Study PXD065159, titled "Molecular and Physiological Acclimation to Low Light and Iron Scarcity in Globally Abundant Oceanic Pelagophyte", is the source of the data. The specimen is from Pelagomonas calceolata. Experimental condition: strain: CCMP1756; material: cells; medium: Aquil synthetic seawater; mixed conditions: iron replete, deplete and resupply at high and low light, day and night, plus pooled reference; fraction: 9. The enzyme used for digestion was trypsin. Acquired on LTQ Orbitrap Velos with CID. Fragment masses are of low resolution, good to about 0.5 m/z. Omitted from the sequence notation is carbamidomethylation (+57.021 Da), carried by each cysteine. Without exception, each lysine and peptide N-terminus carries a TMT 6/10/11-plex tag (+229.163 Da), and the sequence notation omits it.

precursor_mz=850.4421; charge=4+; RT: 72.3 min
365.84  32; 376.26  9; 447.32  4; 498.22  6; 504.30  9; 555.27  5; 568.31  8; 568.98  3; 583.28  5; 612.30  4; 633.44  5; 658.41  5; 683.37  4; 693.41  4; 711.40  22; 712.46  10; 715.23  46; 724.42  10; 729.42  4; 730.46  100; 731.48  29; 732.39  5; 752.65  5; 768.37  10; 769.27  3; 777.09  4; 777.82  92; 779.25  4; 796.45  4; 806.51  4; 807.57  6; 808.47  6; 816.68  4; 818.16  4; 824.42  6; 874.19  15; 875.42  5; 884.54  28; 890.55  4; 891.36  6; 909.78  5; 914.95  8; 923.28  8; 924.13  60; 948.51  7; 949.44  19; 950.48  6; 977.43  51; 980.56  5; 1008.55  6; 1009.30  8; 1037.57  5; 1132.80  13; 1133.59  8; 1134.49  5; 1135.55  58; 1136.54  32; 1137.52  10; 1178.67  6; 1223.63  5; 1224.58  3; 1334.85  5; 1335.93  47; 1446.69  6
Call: M(+15.99)TLDGDAWPTLGEGGVPALWDQIPEGAK
Confidence in the match: high
Other candidates: none in contention
Residues the ladder does not order: M1-A7, P9-L11, E13-G15, P17-A18, L19-I23
Ions assigned:
  376.26 y1
  447.32 y2
  504.30 y3
  633.44 y4
  730.46 y5
  365.84 y5^2
  693.41 y10^2
  777.82 y12^2
  948.51 y16^2
  977.43 y17^2
  1132.80 y20^2
  949.44 b7
  1135.55 b8
  568.31 b8^2
  1446.69 b11
  874.19 b15^2
  923.28 b16^2
  731.48 y5 13C
  950.48 b7 13C
  1136.54 b8 13C